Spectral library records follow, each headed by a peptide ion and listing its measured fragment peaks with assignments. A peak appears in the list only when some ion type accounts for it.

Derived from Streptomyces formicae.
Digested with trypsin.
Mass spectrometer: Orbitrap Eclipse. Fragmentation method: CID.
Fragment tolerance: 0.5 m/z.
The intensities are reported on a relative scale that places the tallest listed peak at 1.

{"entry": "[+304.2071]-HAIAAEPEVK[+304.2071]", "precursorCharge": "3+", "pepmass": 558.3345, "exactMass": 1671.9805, "mz": [349.23,384.76,388.69,449.25,451.30,452.29,453.20,497.77,550.37,551.22,611.88,626.39,697.46,758.45,768.55,776.46,777.45,897.54,898.52,905.59], "rel_int": [0.08,0.12,0.90,1.00,0.22,0.03,0.03,0.06,0.12,0.03,0.21,0.04,0.04,0.04,0.05,0.58,0.14,0.48,0.13,0.02], "annotation": ["b4++","b5++","y4++","b6++","y1","y1 iso1","y5++","b7++","y2","y2 iso1","b9++","b3","b4","y4-H2O","b5","y4","y4 iso1","b6","b6 iso1","y5"]}
Assignment confidence: very strong, 99%

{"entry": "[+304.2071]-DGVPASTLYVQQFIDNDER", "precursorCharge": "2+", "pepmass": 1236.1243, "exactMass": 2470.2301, "mz": [420.29,421.22,477.24,478.24,533.22,548.40,576.36,577.36,648.27,744.43,761.30,908.49,1027.52,1036.44,1045.58,1046.66,1146.42,1147.59,1164.52,1208.60,1209.67,1263.59,1307.69,1426.67,1435.71,1539.73,1563.82,1640.75,1710.74,1727.88,1878.85,1895.84,1938.95], "rel_int": [0.32,0.07,0.31,0.08,0.29,0.40,1.00,0.29,0.18,0.16,0.09,0.16,0.10,0.15,0.25,0.15,0.08,0.13,0.31,0.37,0.33,0.21,0.30,0.28,0.10,0.10,0.10,0.11,0.07,0.11,0.10,0.57,0.11], "annotation": ["b1","b1 iso1","b2","b2 iso1","y4","a3","b3","b3 iso1","y5","b5","y6","y7","b8-H2O","y8","b8","b8 iso1","y9-H2O","y9-NH3","y9","b9","b9 iso1","y10","b10","y11","b11","y12","b12","y13","y14-NH3","y14","y16-NH3","y16","b15"]}
Assignment confidence: very strong, 99%